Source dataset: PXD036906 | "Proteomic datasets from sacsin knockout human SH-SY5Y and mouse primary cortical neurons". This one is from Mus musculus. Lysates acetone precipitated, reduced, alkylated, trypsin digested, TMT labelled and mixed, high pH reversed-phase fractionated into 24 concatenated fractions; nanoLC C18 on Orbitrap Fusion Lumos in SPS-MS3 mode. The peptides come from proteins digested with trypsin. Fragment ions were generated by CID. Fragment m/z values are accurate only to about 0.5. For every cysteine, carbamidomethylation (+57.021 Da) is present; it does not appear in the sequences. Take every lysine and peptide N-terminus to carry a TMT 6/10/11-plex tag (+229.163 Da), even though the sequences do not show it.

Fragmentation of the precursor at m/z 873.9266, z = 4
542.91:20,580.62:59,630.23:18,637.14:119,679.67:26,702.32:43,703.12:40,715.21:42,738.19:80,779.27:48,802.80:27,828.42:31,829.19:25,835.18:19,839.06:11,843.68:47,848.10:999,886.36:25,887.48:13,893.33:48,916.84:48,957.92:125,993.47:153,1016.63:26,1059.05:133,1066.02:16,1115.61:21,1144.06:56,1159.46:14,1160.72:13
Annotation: none
Call: unknown